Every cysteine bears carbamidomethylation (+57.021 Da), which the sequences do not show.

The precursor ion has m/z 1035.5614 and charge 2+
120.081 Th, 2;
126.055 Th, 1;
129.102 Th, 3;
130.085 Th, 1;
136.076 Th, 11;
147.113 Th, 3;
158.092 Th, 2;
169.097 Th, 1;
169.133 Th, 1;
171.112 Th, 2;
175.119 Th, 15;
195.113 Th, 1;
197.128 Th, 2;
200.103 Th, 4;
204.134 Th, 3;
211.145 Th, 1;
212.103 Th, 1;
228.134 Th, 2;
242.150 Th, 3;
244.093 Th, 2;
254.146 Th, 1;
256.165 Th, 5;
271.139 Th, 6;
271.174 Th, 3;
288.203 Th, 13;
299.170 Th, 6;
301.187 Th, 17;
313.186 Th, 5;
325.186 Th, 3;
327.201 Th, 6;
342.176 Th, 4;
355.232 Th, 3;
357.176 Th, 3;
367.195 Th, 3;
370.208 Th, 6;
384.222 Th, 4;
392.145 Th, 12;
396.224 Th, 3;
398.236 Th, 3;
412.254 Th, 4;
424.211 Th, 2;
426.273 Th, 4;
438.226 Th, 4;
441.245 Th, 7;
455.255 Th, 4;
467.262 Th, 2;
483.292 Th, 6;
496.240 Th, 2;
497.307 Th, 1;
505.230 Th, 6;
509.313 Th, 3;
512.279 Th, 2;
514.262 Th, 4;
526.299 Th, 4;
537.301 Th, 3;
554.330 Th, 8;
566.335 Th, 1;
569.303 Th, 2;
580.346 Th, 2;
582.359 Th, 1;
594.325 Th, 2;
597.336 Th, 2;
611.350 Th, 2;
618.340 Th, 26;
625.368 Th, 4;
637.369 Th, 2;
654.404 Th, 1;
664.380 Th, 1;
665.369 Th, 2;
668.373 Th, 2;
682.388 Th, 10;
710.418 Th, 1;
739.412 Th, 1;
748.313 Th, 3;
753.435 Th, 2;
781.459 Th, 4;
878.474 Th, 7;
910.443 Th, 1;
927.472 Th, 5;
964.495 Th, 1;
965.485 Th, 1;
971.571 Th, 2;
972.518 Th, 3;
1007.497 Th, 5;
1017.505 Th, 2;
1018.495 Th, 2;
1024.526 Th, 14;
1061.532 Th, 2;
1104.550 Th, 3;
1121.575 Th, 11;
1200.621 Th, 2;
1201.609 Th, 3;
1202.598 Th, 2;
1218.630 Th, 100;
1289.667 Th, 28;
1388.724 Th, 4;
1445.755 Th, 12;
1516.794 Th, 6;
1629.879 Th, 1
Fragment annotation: 158.092 -> y1-NH3; 169.097 -> AP internal; 171.112 -> b2; 175.119 -> y1; 195.113 -> PP internal; 200.103 -> AQ internal; 228.134 -> AGV internal; 242.150 -> QL internal; 256.165 -> AAL internal; 271.139 -> AQA internal; 271.174 -> a3; 288.203 -> y2; 299.170 -> b3; 313.186 -> ALAG internal; 325.186 -> GVAP internal; 327.201 -> AALA internal; 342.176 -> AQAA internal; 370.208 -> b4; 384.222 -> QAAL internal; 441.245 -> b5; 537.301 -> b6-NH3; 554.330 -> b6; 618.340 -> y5; 625.368 -> b7; 664.380 -> b8-H2O; 682.388 -> b8; 781.459 -> b9; 910.443 -> y8-NH3; 927.472 -> y8; 1007.497 -> y9-NH3; 1024.526 -> y9; 1104.550 -> y10-NH3; 1121.575 -> y10; 1200.621 -> y11-H2O; 1201.609 -> y11-NH3; 1218.630 -> y11; 1289.667 -> y12; 1388.724 -> y13; 1445.755 -> y14; 1516.794 -> y15; 1629.879 -> y16
Proposed sequence: VAQAALAGVAPPPPPDAMQLR, 99%
Explained intensity: 67%; Measured neutral mass: 2069.108 Da; Order not shown by the fragments: V1-A2, P14-D16, A17-Q19

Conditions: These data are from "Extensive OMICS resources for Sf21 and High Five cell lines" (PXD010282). The study covers Spodoptera frugiperda and Trichoplusia ni. Proteolysis was carried out with trypsin. These are deconvoluted peaks, so an ion of higher charge, the precursor included, can appear at its 1+ m/z.